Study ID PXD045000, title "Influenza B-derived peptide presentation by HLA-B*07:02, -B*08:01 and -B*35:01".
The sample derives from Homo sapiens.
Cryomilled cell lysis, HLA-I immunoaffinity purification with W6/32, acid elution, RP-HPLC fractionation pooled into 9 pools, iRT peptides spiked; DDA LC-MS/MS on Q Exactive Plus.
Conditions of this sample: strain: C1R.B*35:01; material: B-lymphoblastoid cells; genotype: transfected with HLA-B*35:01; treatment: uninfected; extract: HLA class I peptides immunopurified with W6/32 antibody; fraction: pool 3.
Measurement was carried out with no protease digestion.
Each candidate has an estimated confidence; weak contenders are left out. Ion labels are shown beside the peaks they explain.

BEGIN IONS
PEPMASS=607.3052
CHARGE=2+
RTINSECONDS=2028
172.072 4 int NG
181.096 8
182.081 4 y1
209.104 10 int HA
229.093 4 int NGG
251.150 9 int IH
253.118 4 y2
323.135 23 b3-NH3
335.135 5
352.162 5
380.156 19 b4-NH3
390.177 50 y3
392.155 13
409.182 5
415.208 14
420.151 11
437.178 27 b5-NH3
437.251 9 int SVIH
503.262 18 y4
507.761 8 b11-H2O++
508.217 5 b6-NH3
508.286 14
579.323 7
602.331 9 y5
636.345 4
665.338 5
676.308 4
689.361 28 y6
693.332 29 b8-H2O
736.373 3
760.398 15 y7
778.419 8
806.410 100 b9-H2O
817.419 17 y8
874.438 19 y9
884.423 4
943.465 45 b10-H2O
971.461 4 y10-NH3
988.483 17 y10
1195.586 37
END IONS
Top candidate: QPNGGASVIHAY (prob. 99%)
Modified residues: none | Precursor error: +5.9 ppm | Backbone bonds with an ion: 10 of 11 | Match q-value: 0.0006 | From protein: Lysine-specific demethylase RSBN1L (RSBN1L, Q6PCB5) | Precursor neutral mass: 1212.596 Da | Stretches of unproven order: Q1-P2